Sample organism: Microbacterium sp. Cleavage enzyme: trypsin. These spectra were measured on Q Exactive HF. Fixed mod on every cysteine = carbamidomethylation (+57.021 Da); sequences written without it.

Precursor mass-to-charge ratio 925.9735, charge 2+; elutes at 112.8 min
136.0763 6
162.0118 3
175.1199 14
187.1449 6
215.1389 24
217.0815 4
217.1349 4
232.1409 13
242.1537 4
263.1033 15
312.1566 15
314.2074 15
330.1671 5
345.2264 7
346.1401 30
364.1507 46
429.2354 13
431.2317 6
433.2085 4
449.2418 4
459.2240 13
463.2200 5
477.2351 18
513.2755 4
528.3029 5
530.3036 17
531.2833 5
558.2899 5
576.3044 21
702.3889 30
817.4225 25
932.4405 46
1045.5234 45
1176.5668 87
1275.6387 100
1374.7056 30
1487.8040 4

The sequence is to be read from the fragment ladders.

The precursor at m/z 925.9735 with charge 2+ has a neutral mass of 1849.932 Da.

The y ions, taken from the C-terminus, build up from water plus a proton (19.018):
y1 175.1199: +156.1021 = R
y2 232.1409: +57.0210 = G
y3 345.2264: +113.0855 = L/I
y5 530.3036: +185.0772 = possibly A + N, or G + Q (order not shown)
y7 702.3889: +172.0853 = possibly A + T (order not shown)
y8 817.4225: +115.0336 = D
y9 932.4405: +115.0180 = D
y10 1045.5234: +113.0829 = L/I
y11 1176.5668: +131.0434 = M
y12 1275.6387: +99.0719 = V
y13 1374.7056: +99.0669 = V
y14 1487.8040: +113.0984 = L/I
The whole peptide (MH+) lies 363.14 above the last y ion, matching a gap, not read here

b fragments, read from the N-terminus, starting with one proton (1.007):
b2 263.1033: +262.0960 = possibly D + F, or M + M (order not shown)
b3 364.1507: +101.0474 = T
b4 477.2351: +113.0844 = L/I
b5 576.3044: +99.0693 = V

From these steps alone: <gap 262.0960>TLVVMLDD<gap 172.0853><gap 185.0772>LGR. Read L as L or I.

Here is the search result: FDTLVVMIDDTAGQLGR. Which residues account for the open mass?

FD weighs 262.095, for the gap of 262.0960.
TA weighs 172.085, for the gap of 172.0853.
GQ weighs 185.080, for the gap of 185.0772.
The peptide's calculated mass is 1849.924 Da.

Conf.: confident
Assigned peaks: y1 at 175.1199, y2 at 232.1409, y3 at 345.2264, y5 at 530.3036, y7 at 702.3889, y8 at 817.4225, y9 at 932.4405, y10 at 1045.5234, y11 at 1176.5668, y12 at 1275.6387, y13 at 1374.7056, y14 at 1487.8040, b2 at 263.1033, b3 at 364.1507, b4 at 477.2351, b5 at 576.3044, y5-NH3 at 513.2755, b3-H2O at 346.1401, b4-H2O at 459.2240, b5-H2O at 558.2899, a4 at 449.2418, internal TL-CO at 187.1449, internal TL at 215.1389, internal DT at 217.0815, internal DTL-H2O at 312.1566, internal TLV at 314.2074, internal DTL at 330.1671, internal DTLV at 429.2354